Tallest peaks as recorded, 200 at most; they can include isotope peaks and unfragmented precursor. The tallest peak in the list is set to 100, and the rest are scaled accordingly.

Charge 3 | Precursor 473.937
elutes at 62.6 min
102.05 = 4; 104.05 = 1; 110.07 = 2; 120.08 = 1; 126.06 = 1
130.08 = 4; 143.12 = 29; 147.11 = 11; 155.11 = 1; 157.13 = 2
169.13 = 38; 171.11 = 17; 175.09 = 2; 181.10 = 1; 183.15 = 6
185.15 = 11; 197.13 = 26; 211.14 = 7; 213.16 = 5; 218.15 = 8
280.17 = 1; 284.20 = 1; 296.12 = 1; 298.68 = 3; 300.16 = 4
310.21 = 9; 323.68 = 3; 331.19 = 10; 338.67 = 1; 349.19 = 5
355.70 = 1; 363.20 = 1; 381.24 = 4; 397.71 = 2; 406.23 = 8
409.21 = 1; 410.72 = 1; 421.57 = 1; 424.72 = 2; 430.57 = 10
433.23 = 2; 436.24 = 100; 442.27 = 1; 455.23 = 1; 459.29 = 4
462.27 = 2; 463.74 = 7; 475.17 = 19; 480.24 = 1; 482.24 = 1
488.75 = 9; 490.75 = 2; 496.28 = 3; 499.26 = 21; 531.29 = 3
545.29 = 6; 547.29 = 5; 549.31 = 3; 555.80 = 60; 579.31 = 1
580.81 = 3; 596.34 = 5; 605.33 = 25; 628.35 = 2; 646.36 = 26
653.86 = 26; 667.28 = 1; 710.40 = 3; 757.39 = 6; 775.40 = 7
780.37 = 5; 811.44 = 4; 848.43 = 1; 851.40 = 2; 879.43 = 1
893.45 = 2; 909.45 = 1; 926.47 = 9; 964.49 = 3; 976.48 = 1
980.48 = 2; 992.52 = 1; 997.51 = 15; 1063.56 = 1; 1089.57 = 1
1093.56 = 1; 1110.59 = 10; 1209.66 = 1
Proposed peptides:
1. IPVLADTNHQIAK (99%)
Modified residues: none | Calculated mass: 1418.7882 Da | Matched intensity: 62% | Bond coverage: 12 of 12 | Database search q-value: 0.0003 | Protein: thioredoxin-dependent peroxiredoxin (HPBE_LOCUS24496, A0A183GP77) | Position in protein: 99-111 | Taxon: Heligmosomoides polygyrus | Measured neutral mass: 1418.789 Da | Residues whose order the peaks leave open: none
Peak identities:
| m/z | ion |
|---|---|
| 436.24 | y12+++ |
| 555.80 | y10++ |
| 653.86 | y12++ |
| 197.13 | int PV |
| 605.33 | y11++ |
| 499.26 | y9++ |
| 997.51 | y9+ |
| 147.11 | y1+ |
| 1110.59 | y10+ |
| 926.47 | y8+ |
| 310.21 | b3+ |
| 218.15 | y2+ |
| 406.23 | y7++ |
| 211.14 | b2+ |
| 463.74 | y8++ |
| 545.29 | b10++ |
| 183.15 | a2+ |
| 547.29 | y10-NH3++ |
| 213.16 | int VL |
| 130.08 | y1-NH3+ |
| 811.44 | y7+ |
| 300.16 | int LAD |
| 459.29 | y4+ |
| 496.28 | int PVLAD |
| 298.68 | y5++ |
| 710.40 | parent++ |
| 490.75 | y9-NH3++ |
| 110.07 | imm(H) |
| 628.35 | b12-H2O++ |
| 980.48 | y9-NH3+ |
| 397.71 | y7-NH3++ |
| 1209.66 | y11+ |
| 442.27 | y4-NH3+ |
| 355.70 | y6++ |
| 1093.56 | y10-NH3+ |
| 909.45 | y8-NH3+ |
| 1089.57 | b10+ |
| 455.23 | y8-NH3++ |
| 284.20 | int VLA |

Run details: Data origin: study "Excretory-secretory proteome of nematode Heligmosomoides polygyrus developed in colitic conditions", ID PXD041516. The biological source of the sample is Heligmosomoides polygyrus bakeri. The sample: material: excretory-secretory products; time: L4 stage (6 days post infection). Digestion: trypsin. Recorded on LTQ Orbitrap Elite.